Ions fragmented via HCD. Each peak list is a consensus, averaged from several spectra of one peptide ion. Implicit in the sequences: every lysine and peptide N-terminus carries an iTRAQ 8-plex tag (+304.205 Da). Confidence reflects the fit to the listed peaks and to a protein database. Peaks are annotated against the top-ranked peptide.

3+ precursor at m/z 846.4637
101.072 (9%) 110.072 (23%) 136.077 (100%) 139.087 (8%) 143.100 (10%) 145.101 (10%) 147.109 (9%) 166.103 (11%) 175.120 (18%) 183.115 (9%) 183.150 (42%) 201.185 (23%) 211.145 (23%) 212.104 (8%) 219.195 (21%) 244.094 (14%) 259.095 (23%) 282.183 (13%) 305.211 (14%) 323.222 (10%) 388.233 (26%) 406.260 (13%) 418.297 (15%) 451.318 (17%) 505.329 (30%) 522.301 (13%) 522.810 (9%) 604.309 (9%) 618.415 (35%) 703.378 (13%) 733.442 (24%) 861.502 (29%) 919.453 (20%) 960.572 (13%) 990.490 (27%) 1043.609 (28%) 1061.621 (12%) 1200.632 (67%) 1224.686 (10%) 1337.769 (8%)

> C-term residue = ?
R, that is, arginine.

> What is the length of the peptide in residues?
20 residues.

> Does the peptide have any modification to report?
Yes. Present: deamidation on N4.

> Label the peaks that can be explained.
m/z 175.12: y1
m/z 388.23: y3
m/z 604.31: y5
m/z 703.38: y6
m/z 919.45: y8
m/z 990.49: y9
m/z 1200.63: y11
m/z 406.26: b1
m/z 505.33: b2
m/z 618.42: b3
m/z 733.44: b4
m/z 861.50: b5
m/z 960.57: b6
m/z 1061.62: b7
m/z 1224.69: b8
m/z 1337.77: b9
m/z 1043.61: b7-H2O
m/z 183.15: internal LP-CO
m/z 211.15: internal LP
m/z 244.09: internal N[Deamidated]Q
m/z 282.18: internal PIA
m/z 101.07: immonium Q
m/z 136.08: immonium Y
m/z 305.21: cleaved tag

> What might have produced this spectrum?
TVIN[Deamidated]QVTYLPIASEVTDVNR (prob. 0.99)

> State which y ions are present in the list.
y1, y3, y5, y6, y8, y9 and y11.

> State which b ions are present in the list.
b1, b2, b3, b4, b5, b6, b7, b8 and b9.

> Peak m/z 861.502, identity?
The peak at m/z 861.502 is the ion b5, which here means the first 5 residues (TVINQ), charge 1+.

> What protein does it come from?
Periplasmic oligopeptide-binding protein OppA (oppA, P23843), residues 242 to 261.